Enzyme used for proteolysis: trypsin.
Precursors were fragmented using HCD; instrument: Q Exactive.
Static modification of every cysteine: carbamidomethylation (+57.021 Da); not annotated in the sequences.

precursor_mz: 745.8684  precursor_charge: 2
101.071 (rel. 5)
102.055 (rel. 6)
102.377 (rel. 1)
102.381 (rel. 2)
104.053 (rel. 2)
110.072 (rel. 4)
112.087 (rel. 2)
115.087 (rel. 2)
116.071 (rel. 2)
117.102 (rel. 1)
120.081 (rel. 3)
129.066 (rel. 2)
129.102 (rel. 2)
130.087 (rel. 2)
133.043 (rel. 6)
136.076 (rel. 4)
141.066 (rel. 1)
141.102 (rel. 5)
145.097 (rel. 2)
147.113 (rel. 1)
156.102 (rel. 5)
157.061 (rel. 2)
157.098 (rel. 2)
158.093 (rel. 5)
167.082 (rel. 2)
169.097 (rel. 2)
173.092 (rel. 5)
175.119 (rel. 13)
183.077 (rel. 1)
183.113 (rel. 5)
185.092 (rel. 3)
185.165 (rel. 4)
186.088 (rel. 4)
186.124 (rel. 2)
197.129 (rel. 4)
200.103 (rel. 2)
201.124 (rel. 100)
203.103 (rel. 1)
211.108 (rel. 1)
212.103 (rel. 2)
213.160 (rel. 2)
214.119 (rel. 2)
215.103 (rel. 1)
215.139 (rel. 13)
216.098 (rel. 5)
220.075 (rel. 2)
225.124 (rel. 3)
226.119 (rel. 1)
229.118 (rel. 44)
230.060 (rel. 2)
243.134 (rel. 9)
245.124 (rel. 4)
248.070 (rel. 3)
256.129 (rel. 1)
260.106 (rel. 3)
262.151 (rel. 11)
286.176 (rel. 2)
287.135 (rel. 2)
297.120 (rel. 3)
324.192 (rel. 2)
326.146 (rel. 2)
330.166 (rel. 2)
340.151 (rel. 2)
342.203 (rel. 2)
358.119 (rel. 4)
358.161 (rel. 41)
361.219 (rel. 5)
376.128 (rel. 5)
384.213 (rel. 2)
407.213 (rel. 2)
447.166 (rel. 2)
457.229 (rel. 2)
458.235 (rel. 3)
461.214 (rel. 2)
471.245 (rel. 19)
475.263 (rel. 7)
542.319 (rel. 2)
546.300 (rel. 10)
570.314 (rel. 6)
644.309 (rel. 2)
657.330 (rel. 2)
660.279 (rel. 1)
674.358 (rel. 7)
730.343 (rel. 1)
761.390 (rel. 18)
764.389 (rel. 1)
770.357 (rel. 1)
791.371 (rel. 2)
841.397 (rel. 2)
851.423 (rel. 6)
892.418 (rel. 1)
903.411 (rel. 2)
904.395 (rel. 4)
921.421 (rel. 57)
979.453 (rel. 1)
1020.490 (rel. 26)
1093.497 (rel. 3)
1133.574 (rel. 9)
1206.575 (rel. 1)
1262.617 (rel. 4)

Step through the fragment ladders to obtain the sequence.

The precursor at m/z 745.8684, charge 2+, has a neutral mass of 1489.722 Da.

With water plus a proton (19.018) as the starting point, the y ladder from the C-terminus reads:
y1 175.119: +156.101 = R
y2 262.151: +87.032 = S
y3 361.219: +99.068 = V
y4 475.263: +114.044 = N
y5 546.300: +71.037 = A
y6 674.358: +128.058 = Q
y7 761.390: +87.032 = S
y8 921.421: +160.031 = C(+57.02)
y9 1020.490: +99.069 = V
y10 1133.574: +113.084 = L/I
y11 1262.617: +129.043 = E
Gap between the last y ion and the whole peptide (MH+): 228.11 = perhaps D + L/I, or E + V, or M + P (order unknown)

The b ladder begins at 1.007 (a proton) and is read from the N-terminus:
b2 229.118: +228.111 = perhaps D + L/I, or E + V, or M + P (order unknown)
b3 358.161: +129.043 = E
b4 471.245: +113.084 = L/I
b5 570.314: +99.069 = V
b6 730.343: +160.029 = C(+57.02)

Reading, N- to C-terminus: [gap 228.111]ELVCSQANVSR (unresolved stretches are given as masses). Each L may be isoleucine.

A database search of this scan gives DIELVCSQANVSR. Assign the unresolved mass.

228.111 = DI (calculated 228.111)
Whole peptide: calculated 1489.719 Da, measured 1489.722.

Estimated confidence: high
Peaks accounted for: immonium Q at 101.071, immonium E at 102.055, immonium R-NH3 at 112.087, immonium C(cam) at 133.043, y1-NH3+ at 158.093, y1+ at 175.119, int LV-CO at 185.165, int AN at 186.088, int NV-CO at 186.124, int QA at 200.103, a2+ at 201.124, b2-H2O+ at 211.108, int LV at 213.160, int NV at 214.119, int IE-CO at 215.139, int SQ at 216.098, int CS-CO at 220.075, int IE-H2O at 225.124, b2+ at 229.118, int CS-H2O at 230.060, int IE at 243.134, y2-NH3+ at 245.124, int CS at 248.070, int VC at 260.106, y2+ at 262.151, int SQA at 287.135, int ELV-H2O at 324.192, a3+ at 330.166, b3-H2O+ at 340.151, int ELV at 342.203, int CSQ-H2O at 358.119, b3+ at 358.161, y3+ at 361.219, int CSQ at 376.128, int CSQA at 447.166, y4-NH3+ at 458.235, y8++ at 461.214, b4+ at 471.245, y4+ at 475.263, a5+ at 542.319, y5+ at 546.300, b5+ at 570.314, y6-NH3+ at 657.330, y6+ at 674.358, b6+ at 730.343, y7+ at 761.390, y8-H2O+ at 903.411, y8-NH3+ at 904.395, y8+ at 921.421, y9+ at 1020.490, y10+ at 1133.574, y11+ at 1262.617